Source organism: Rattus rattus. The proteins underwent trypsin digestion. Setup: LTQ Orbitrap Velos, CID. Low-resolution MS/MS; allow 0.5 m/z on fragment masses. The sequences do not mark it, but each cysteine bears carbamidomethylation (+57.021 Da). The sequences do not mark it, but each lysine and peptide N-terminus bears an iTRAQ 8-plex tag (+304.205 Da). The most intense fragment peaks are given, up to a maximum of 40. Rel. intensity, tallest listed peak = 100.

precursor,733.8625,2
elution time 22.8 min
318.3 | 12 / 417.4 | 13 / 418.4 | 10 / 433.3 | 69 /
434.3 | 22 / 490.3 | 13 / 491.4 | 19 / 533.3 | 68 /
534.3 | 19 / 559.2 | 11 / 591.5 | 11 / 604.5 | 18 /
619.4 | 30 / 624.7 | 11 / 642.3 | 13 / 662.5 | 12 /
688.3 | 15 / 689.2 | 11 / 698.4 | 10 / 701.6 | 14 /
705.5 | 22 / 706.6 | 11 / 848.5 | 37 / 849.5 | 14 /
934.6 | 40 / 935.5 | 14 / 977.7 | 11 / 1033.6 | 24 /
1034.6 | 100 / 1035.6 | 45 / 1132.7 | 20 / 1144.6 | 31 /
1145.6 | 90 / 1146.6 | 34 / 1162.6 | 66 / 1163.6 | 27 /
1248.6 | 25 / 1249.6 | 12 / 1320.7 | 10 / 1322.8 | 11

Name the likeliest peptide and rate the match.
QGEDAEVVCR
How sure: secure
Competing matches: none

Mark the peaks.
434.3: y3 +VCR
533.3: y4 +V
662.5: y5 +E
848.5: y7 +DA
977.7: y8 +E
1034.6: y9 +G
433.3: b1 +Q
490.3: b2 +G
619.4: b3 +E
934.6: b6 +DAE
1033.6: b7 +V
1132.7: b8 +V
318.3: y2-17
417.4: y3-17
591.5: a3
534.3: y4 13C
849.5: y7 13C
935.5: b6 13C
1035.6: y9 13C

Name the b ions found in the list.
b1, b2, b3, b6, b7 and b8.